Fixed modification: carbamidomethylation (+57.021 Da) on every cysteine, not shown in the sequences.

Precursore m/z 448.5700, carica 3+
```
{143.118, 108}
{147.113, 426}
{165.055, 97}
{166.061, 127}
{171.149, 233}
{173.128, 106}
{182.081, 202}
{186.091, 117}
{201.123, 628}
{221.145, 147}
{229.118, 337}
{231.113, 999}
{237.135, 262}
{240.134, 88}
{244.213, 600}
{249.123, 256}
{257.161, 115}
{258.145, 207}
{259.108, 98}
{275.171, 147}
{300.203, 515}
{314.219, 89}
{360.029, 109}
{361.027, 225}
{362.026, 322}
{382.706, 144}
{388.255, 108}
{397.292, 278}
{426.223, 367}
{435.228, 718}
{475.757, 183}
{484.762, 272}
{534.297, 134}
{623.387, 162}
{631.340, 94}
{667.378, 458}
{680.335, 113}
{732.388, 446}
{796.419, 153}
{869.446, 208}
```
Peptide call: EFVVHTNEIQK
Certainty: very strong
Theoretical neutral mass: 1342.6881 Da
Precursor error: +0.0 ppm
Bonds covered: 8 of 10
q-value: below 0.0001
Source protein: BRO1 domain-containing protein (EHI_167710, C4M7Z2)
Protein positions: 571-581
Measured neutral mass: 1342.688 Da
Order not fixed by the main ion series: E1-F2, N7-E8
Peak identities: y1 (147.113); a2 (249.123); y2-H2O (257.161); y2-NH3 (258.145); b2-H2O (259.108); y2 (275.171); y3 (388.255); y7-H2O++ (426.223); y7++ (435.228); y8-H2O++ (475.757); y8++ (484.762); y9++ (534.297); y5 (631.340); y6 (732.388); y7 (869.446)

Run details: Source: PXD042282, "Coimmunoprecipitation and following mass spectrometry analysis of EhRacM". Material from Entamoeba histolytica HM-1:IMSS was analysed. Sample conditions: strain: HM-1:IMSS; material: trophozoites; genotype: HA-EhRacM overexpression; treatment: DSP crosslinking; medium: BIS medium; extract: anti-HA co-immunoprecipitation eluate. Digest: trypsin. The peptides were measured on Orbitrap Fusion Lumos.